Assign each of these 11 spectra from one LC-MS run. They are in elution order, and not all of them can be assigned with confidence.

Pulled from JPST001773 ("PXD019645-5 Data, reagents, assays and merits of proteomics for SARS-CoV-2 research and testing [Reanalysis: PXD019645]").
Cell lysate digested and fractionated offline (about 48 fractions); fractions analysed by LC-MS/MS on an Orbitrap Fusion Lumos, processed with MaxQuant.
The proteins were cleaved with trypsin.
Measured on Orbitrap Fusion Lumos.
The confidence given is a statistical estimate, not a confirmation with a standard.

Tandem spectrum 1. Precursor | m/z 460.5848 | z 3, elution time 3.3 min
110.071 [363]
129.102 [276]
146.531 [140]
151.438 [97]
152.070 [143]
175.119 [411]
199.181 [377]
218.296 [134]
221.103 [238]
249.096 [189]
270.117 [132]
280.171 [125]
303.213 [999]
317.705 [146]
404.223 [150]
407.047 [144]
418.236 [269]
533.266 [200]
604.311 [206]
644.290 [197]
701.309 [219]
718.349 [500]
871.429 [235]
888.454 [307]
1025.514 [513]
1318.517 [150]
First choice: LLQHGINADDKR
Posterior probability: 99%
PTMs: none
Elemental formula: C58H98N20O19
Mass error: +0.6 ppm
Bonds covered: 8 of 11
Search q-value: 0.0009
Ion assignments: 110.071 immonium H; 175.119 y1; 199.181 a2; 303.213 y2; 418.236 y3; 533.266 y4; 604.311 y5; 718.349 y6; 871.429 y8-NH3; 888.454 y8; 1025.514 y9

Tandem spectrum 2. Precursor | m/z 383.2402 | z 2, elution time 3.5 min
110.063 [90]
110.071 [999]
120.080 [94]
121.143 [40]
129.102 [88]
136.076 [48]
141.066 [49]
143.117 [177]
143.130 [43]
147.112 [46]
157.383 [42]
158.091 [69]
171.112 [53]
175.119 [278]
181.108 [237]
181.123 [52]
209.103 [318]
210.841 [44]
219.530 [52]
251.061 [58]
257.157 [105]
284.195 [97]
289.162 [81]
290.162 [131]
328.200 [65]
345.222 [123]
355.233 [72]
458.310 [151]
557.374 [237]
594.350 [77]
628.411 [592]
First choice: HAVIAVR
Posterior probability: 98%
PTMs: none
Elemental formula: C34H60N12O8
Mass error: +0.2 ppm
Bonds covered: 5 of 6
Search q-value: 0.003
Ion assignments: 110.071 immonium H; 143.117 AV-CO internal; 158.091 y1-NH3; 171.112 AV internal; 175.119 y1; 181.108 a2; 209.103 b2; 257.157 y2-NH3; 284.195 AVI internal; 290.162 b3-H2O; 328.200 y3-NH3; 345.222 y3; 355.233 AVIA internal; 458.310 y4; 557.374 y5; 628.411 y6

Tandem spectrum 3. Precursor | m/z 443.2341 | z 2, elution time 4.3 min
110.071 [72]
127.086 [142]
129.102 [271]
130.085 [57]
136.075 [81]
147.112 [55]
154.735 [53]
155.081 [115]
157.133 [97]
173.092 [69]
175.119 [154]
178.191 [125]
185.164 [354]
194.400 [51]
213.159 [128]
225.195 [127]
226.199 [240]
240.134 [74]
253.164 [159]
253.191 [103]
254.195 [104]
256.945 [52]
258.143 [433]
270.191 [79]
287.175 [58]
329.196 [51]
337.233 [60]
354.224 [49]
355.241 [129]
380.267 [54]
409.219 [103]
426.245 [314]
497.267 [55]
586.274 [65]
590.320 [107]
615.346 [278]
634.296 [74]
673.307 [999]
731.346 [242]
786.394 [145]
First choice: VLSC[Carbamidomethyl]PGPR
Posterior probability: 50%
Lower-ranked matches: VISC[Carbamidomethyl]PGPR, probability 50%
Ion assignments under the best match: 175.119 y1; 185.164 a2; 213.159 b2; 329.196 y3; 409.219 y4-NH3; 426.245 y4; 586.274 y5; 673.307 y6; 786.394 y7

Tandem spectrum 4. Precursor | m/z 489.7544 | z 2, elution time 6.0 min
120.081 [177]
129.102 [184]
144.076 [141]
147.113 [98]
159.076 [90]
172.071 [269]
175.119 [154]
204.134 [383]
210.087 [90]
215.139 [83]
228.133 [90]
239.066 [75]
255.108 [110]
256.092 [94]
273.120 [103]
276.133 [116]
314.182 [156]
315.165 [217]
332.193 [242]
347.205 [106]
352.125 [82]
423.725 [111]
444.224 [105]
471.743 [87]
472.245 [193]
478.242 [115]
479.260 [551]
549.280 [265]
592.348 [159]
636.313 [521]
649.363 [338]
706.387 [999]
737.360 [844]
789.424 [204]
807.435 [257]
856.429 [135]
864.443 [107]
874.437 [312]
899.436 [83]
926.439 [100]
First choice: NGTGGLFQGK
Posterior probability: 99%
PTMs: none
Elemental formula: C42H67N13O14
Mass error: +1.2 ppm
Bonds covered: 8 of 9
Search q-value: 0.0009
Ion assignments: 120.081 immonium F; 129.102 y1-H2O; 144.076 a2; 147.113 y1; 159.076 GT internal; 172.071 b2; 204.134 y2; 228.133 GGL internal; 255.108 b3-H2O; 256.092 b3-NH3; 273.120 b3; 276.133 FQ internal; 314.182 y3-H2O; 315.165 y3-NH3; 332.193 y3; 423.725 y9-H2O++; 479.260 y4; 592.348 y5; 649.363 y6; 706.387 y7; 789.424 y8-H2O; 807.435 y8

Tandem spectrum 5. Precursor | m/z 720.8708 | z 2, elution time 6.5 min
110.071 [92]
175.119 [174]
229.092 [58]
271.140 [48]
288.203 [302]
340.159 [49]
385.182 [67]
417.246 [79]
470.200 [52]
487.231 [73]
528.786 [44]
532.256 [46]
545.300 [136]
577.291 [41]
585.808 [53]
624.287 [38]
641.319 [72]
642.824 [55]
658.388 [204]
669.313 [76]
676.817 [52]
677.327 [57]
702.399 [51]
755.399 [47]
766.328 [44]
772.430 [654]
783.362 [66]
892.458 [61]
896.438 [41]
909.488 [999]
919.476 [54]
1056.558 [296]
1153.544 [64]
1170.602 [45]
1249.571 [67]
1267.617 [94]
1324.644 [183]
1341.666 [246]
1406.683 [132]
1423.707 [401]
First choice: VGNNFHNLQEIR
Posterior probability: 99%
PTMs: none
Elemental formula: C62H97N21O19
Mass error: +0.1 ppm
Bonds covered: 11 of 11
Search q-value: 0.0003
Ion assignments: 110.071 immonium H; 175.119 y1; 229.092 NN internal; 271.140 b3; 288.203 y2; 385.182 b4; 417.246 y3; 528.786 y8++; 532.256 b5; 545.300 y4; 577.291 y9-NH3++; 585.808 y9++; 641.319 a6; 642.824 y10++; 658.388 y5; 669.313 b6; 755.399 y6-NH3; 766.328 b7-NH3; 772.430 y6; 783.362 b7; 892.458 y7-NH3; 896.438 b8; 909.488 y7; 1056.558 y8; 1153.544 b10; 1170.602 y9; 1267.617 y10-NH3; 1324.644 y11-NH3; 1341.666 y11

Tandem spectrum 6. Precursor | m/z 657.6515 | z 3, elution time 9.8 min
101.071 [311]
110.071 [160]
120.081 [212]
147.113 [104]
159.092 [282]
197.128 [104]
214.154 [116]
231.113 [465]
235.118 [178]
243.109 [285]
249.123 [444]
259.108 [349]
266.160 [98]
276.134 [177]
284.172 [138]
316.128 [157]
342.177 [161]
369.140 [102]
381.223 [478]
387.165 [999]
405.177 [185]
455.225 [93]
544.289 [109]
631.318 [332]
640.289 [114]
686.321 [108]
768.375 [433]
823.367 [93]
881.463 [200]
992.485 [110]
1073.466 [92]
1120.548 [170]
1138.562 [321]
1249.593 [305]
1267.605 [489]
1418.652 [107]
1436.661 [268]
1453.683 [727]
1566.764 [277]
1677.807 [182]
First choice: EFQLWEEQLHSYPHK
Posterior probability: 99%
PTMs: none
Elemental formula: C92H127N23O26
Mass error: +0.2 ppm
Bonds covered: 11 of 14
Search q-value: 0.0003
Ion assignments: 101.071 immonium Q; 110.071 immonium H; 120.081 immonium F; 147.113 y1; 159.092 immonium W; 235.118 PH internal; 249.123 a2; 259.108 b2-H2O; 266.160 y2-H2O; 276.134 FQ internal; 284.172 y2; 316.128 WE internal; 381.223 y3; 387.165 b3-H2O; 405.177 b3; 544.289 y4; 631.318 y5; 686.321 b5-H2O; 768.375 y6; 881.463 y7; 992.485 y8-NH3; 1073.466 b8-NH3; 1120.548 y9-H2O; 1138.562 y9; 1249.593 y10-H2O; 1267.605 y10; 1436.661 y11-NH3; 1453.683 y11; 1566.764 y12; 1677.807 y13-NH3

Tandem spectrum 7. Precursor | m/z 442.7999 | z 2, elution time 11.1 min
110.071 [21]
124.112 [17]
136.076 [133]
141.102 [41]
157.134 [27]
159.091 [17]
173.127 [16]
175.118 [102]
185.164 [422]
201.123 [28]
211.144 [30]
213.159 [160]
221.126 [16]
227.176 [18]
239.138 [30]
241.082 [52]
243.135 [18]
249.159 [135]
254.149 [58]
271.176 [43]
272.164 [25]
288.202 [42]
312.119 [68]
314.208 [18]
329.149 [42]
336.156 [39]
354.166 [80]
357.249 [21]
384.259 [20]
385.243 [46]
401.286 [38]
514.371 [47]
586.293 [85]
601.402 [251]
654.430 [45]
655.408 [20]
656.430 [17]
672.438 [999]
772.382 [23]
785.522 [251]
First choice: VLASLIIR
Posterior probability: 99%
PTMs: none
Elemental formula: C41H77N11O10
Mass error: -0.3 ppm
Bonds covered: 7 of 7
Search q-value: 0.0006
Ion assignments: 173.127 SL-CO internal; 175.118 y1; 185.164 a2; 201.123 SL internal; 213.159 b2; 227.176 LI internal; 271.176 y2-NH3; 288.202 y2; 314.208 SLI internal; 384.259 y3-NH3; 385.243 LASL internal; 401.286 y3; 514.371 y4; 601.402 y5; 654.430 y6-H2O; 655.408 y6-NH3; 672.438 y6; 785.522 y7

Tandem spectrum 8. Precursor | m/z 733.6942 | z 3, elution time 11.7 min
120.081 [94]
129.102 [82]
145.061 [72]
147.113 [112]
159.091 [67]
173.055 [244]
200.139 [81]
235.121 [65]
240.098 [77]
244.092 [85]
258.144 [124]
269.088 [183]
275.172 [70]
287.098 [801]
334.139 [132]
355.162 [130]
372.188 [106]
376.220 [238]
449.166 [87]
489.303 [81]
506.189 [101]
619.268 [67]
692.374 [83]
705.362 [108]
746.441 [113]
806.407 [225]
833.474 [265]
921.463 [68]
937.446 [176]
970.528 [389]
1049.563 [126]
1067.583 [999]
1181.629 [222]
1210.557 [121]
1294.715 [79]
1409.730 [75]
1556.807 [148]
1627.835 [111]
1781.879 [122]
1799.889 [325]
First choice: DGNVADAFDINPHSGSIITQK
Posterior probability: 99%
PTMs: none
Elemental formula: C94H147N27O34
Mass error: +0.2 ppm
Bonds covered: 15 of 20
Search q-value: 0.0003
Ion assignments: 120.081 immonium F; 129.102 y1-H2O; 145.061 a2; 147.113 y1; 173.055 b2; 235.121 PH internal; 258.144 y2-NH3; 269.088 b3-H2O; 275.172 y2; 287.098 b3; 334.139 DAF internal; 376.220 y3; 449.166 DAFD internal; 489.303 y4; 746.441 y7; 833.474 y8; 970.528 y9; 1049.563 y10-H2O; 1067.583 y10; 1181.629 y11; 1294.715 y12; 1409.730 y13; 1556.807 y14; 1627.835 y15

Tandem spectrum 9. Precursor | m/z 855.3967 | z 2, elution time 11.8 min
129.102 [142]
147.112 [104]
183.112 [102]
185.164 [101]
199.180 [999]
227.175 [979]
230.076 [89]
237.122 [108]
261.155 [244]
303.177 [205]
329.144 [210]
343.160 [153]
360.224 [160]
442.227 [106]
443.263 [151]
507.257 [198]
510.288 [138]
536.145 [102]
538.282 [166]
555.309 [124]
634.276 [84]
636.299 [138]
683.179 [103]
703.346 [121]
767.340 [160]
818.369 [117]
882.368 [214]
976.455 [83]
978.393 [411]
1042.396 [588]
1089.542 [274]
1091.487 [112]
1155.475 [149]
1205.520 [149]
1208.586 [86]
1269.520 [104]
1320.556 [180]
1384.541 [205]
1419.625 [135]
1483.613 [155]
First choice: ILVDNLC[Carbamidomethyl]DMEM[Oxidation]VNK
Posterior probability: 99%
PTMs: carbamidomethylation on C7 and oxidation on M11
Elemental formula: C70H120N18O25S3
Mass error: -2.7 ppm
Bonds covered: 12 of 13
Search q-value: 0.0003
Ion assignments: 129.102 y1-H2O; 147.112 y1; 199.180 a2; 227.175 b2; 230.076 DN internal; 261.155 y2; 329.144 VDN internal; 343.160 DNL internal; 360.224 y3; 442.227 LVDN internal; 507.257 y4; 536.145 C[Carbamidomethyl]DME internal; 538.282 b5-NH3; 555.309 b5; 636.299 y5; 767.340 y6; 818.369 y7-CH4SO; 882.368 y7; 978.393 y8-CH4SO; 1042.396 y8; 1091.487 y9-CH4SO; 1155.475 y9; 1205.520 y10-CH4SO; 1269.520 y10; 1320.556 y11-CH4SO; 1384.541 y11; 1419.625 y12-CH4SO; 1483.613 y12

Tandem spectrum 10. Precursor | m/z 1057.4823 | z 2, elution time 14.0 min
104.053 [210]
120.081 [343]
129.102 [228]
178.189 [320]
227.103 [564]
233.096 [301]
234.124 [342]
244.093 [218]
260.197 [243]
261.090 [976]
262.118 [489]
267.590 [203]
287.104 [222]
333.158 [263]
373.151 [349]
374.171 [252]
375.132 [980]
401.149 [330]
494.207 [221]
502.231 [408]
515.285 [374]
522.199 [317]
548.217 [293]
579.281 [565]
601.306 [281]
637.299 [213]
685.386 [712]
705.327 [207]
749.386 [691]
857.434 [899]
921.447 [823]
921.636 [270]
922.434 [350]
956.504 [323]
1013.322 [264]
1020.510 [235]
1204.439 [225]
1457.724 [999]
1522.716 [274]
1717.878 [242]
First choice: MENFAPEFQVGDGIGM[Oxidation]DLK
Posterior probability: 90%
PTMs: oxidation on M16
Elemental formula: C92H140N22O31S2
Mass error: +0.2 ppm
Bonds covered: 8 of 18
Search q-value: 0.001
Ion assignments: 104.053 immonium M; 120.081 immonium F; 129.102 y1-H2O; 233.096 a2; 260.197 y2; 261.090 b2; 333.158 NFA internal; 374.171 PEF internal; 375.132 b3; 494.207 a4; 502.231 PEFQ internal; 515.285 y5-CH4SO; 522.199 b4; 579.281 y5; 685.386 y7-CH4SO; 749.386 y7; 857.434 y9-CH4SO; 921.447 y9; 956.504 y10-CH4SO; 1020.510 y10; 1457.724 y14-CH4SO

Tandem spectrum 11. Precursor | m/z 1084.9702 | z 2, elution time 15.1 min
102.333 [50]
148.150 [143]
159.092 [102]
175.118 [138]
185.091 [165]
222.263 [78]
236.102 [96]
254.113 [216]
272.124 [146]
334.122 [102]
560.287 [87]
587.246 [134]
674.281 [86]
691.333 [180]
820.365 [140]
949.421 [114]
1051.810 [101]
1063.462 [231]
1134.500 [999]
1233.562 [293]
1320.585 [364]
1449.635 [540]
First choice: FDPSSWESVANEEMWQAR
Posterior probability: 99%
PTMs: none
Elemental formula: C95H133N25O32S
Mass error: -0.5 ppm
Bonds covered: 10 of 17
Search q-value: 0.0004
Ion assignments: 159.092 immonium W; 175.118 y1; 185.091 PS internal; 254.113 PSS-H2O internal; 272.124 PSS internal; 560.287 y4; 587.246 PSSWE internal; 691.333 y5; 820.365 y6; 949.421 y7; 1063.462 y8; 1134.500 y9; 1233.562 y10; 1320.585 y11; 1449.635 y12